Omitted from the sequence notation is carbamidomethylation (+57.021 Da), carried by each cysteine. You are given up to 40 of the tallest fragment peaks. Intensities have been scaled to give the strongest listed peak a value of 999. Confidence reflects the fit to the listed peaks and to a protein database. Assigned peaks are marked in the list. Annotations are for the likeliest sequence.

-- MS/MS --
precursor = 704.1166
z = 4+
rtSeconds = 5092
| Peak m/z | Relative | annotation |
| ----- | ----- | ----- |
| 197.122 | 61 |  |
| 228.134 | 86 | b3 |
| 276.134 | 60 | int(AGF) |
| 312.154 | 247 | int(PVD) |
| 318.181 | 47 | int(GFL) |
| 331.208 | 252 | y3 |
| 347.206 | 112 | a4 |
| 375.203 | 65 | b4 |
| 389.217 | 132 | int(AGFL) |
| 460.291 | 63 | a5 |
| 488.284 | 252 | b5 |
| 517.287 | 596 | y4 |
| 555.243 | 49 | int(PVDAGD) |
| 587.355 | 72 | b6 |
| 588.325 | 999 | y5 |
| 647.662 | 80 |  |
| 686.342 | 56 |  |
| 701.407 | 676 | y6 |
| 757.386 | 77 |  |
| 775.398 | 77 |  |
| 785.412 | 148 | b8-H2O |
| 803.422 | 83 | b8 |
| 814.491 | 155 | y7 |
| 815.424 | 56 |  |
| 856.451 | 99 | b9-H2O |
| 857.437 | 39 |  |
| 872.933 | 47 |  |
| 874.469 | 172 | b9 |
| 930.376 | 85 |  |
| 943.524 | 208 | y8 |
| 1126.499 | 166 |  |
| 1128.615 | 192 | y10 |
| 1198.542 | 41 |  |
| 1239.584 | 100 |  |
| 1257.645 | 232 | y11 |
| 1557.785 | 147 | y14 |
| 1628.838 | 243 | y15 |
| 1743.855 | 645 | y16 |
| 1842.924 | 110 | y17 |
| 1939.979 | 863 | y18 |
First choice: VAGFLVDTAPVDAGDKEGQELLAWGVR, secure, 99%
Mods: none
Chemical formula: C126H197N33O40
Calculated mass: 2812.4396 Da
Mass error: -0.8 ppm
Share of listed intensity explained: 89%
Bond coverage: 18 of 26
Species: Sordaria macrospora

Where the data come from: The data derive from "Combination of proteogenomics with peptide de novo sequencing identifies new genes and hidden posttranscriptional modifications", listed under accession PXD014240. Species of origin: Sordaria macrospora. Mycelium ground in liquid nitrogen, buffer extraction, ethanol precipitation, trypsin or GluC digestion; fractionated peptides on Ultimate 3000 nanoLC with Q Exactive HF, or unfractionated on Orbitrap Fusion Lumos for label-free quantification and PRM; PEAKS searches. Sample conditions: strain: R19027 (wild type); genotype: wild type; genome: PRJNA391581; material: mycelium; time: 7 days; medium: BMM liquid medium; method: trypsin digestion, pH 8. Proteolysis was carried out with trypsin.